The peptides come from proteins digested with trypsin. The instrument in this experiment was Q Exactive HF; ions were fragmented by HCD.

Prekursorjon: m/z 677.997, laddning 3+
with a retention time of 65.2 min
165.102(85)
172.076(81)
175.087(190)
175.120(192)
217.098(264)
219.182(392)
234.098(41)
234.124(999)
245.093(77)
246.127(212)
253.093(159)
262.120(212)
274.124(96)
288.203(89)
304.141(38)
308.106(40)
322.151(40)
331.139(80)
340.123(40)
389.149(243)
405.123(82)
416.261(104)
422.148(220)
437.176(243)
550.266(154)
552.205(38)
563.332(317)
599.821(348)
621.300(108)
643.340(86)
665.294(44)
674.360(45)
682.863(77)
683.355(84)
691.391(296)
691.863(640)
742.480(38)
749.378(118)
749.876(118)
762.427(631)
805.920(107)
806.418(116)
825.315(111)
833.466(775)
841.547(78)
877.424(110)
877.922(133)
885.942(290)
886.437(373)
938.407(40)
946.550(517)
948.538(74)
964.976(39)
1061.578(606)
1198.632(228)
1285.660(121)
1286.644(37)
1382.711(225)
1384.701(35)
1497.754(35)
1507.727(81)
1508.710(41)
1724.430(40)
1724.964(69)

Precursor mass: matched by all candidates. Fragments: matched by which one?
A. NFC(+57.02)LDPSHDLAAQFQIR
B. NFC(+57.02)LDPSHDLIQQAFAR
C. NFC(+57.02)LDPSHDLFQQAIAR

Choice A (NFC(+57.02)LDPSHDLAAQFQIR). Per candidate, the matched b and y ions number 21 for A, 16 for B and 16 for C.

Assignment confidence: high, 99%
Labelled peaks: y1 = 175.120, a2 = 234.124, b2-NH3 = 245.093, int(C(+57.02)L-CO) = 246.127, int(HD) = 253.093, b2 = 262.120, int(C(+57.02)L) = 274.124, y2 = 288.203, int(PSH-H2O) = 304.141, int(FC(+57.02)) = 308.106, int(PSH) = 322.151, int(C(+57.02)LD) = 389.149, b3-NH3 = 405.123, y3 = 416.261, b3 = 422.148, int(DPSH) = 437.176, int(PSHDL) = 550.266, y4 = 563.332, y10++ = 599.821, int(PSHDLA) = 621.300, y11++ = 643.340, y5-NH3 = 674.360, y12-H2O++ = 682.863, y12-NH3++ = 683.355, y5 = 691.391, y12++ = 691.863, y13++ = 749.378, y13++ isotope = 749.876, y6 = 762.427, y14++ = 805.920, y14++ isotope = 806.418, y7 = 833.466, y15-NH3++ = 877.424, y15-NH3++ isotope = 877.922, y15++ = 885.942, y15++ isotope = 886.437, y8 = 946.550, y9 = 1061.578, y10 = 1198.632, y11 = 1285.660, y12 = 1382.711, y13 = 1497.754